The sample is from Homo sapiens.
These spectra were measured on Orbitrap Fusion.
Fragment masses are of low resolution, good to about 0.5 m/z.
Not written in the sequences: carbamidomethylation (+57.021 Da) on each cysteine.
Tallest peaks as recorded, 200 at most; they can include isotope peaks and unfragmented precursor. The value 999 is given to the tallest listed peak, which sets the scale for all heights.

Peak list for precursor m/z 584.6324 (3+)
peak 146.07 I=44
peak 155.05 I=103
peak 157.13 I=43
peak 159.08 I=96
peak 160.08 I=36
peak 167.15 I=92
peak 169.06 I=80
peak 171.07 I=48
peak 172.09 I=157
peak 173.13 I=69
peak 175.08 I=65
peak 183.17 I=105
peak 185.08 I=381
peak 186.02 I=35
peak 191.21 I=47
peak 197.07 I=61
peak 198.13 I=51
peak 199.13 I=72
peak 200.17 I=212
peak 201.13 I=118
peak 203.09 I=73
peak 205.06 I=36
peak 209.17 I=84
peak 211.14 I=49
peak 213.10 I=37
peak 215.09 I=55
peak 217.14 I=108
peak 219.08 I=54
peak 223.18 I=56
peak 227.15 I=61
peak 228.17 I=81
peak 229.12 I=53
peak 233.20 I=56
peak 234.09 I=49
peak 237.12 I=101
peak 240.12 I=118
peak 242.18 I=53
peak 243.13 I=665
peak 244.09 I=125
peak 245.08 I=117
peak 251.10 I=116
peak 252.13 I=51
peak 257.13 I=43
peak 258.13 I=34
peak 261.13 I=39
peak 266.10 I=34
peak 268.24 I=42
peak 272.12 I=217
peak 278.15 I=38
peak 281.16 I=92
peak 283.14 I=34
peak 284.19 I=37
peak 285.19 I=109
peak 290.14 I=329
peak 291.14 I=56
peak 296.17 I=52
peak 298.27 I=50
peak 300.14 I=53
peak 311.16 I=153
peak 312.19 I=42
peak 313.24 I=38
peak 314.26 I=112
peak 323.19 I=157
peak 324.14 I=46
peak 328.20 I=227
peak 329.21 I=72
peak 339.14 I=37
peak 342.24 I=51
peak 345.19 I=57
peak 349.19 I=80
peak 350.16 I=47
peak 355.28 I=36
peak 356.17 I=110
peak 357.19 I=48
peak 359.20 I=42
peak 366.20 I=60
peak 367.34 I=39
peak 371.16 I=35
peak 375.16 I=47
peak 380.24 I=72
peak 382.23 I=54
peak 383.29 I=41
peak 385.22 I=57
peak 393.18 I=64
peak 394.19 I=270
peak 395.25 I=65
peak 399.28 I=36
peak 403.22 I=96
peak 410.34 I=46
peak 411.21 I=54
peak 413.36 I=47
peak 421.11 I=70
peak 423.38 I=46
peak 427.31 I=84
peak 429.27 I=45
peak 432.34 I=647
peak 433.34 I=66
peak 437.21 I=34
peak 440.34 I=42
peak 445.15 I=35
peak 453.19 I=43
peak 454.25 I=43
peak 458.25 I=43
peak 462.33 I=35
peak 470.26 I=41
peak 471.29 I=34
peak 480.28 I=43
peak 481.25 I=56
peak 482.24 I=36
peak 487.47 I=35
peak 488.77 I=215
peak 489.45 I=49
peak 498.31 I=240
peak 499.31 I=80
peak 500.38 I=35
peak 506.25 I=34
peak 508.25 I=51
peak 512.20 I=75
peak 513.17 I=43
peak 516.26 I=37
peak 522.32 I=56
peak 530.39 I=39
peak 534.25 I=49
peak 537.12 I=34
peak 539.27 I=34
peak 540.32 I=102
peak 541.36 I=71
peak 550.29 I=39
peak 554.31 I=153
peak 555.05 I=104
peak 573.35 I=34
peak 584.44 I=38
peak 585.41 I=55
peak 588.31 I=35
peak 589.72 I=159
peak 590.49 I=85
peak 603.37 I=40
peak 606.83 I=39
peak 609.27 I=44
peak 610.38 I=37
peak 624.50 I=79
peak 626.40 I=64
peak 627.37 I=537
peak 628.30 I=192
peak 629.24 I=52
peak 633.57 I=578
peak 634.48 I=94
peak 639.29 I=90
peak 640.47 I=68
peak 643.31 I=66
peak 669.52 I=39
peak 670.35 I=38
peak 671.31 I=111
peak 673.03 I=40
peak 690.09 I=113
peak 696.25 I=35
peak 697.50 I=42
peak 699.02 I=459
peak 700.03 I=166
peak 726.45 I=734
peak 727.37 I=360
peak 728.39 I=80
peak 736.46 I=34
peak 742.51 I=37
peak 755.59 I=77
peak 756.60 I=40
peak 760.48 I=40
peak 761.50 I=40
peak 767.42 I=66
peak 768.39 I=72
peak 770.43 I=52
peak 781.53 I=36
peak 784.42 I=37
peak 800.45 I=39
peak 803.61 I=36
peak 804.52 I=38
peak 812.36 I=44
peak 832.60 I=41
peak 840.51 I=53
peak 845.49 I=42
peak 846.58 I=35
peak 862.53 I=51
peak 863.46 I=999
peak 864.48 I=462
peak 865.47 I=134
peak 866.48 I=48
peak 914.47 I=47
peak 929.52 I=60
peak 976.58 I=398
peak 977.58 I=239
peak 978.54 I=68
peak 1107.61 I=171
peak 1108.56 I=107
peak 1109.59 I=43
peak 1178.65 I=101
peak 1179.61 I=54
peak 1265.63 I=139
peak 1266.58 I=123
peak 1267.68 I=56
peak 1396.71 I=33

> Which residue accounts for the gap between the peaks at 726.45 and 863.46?
The gap is 137.01, which matches histidine (H), residue mass 137.06.

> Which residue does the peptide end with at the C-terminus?
The residue is arginine (R).

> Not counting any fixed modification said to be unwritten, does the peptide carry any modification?
Yes. The peptide carries the following: a heavy SILAC label on R16.

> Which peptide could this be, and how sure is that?
AGNLMSAMLHVEALER[+10.0083]
Match probability: 99%
Other contenders: none in contention

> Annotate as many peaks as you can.
| m/z | ion |
|---|---|
| 167.15 | y1-H2O |
| 185.08 | y1 |
| 215.09 | a3 |
| 243.13 | b3 |
| 314.26 | y2 or y5 2+ |
| 323.19 | b7 2+ |
| 328.20 | a4 |
| 356.17 | b4 |
| 427.31 | y3 |
| 432.34 | y7 2+ |
| 488.77 | y8 2+ |
| 498.31 | y4 |
| 499.31 | y4 isotope |
| 554.31 | y9 2+ or b11-H2O 2+ |
| 589.72 | y10 2+ |
| 627.37 | y5 |
| 633.57 | y11 2+ |
| 690.09 | y12-H2O 2+ |
| 699.02 | y12 2+ |
| 726.45 | y6 |
| 727.37 | y6 isotope |
| 863.46 | y7 |
| 864.48 | y7 isotope |
| 976.58 | y8 |
| 977.58 | y8 isotope |
| 1107.61 | y9 |
| 1108.56 | y9 isotope |
| 1178.65 | y10 |
| 1179.61 | y10 isotope |
| 1265.63 | y11 |
| 1266.58 | y11 isotope |
| 1396.71 | y12 |

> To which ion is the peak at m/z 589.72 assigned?
m/z 589.72 is due to y10 2+, that is, the last 10 residues (AMLHVEALER), charge 2+.

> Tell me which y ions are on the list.
y1, y3, y4, y5, y6, y7, y8, y9, y10, y11 and y12.

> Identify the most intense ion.
The peak at m/z 863.46 is assigned to y7, which represents the last 7 residues (HVEALER), charge 1+.

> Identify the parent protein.
Pentatricopeptide repeat-containing protein 1, mitochondrial (PTCD1, O75127), residues 371 to 386.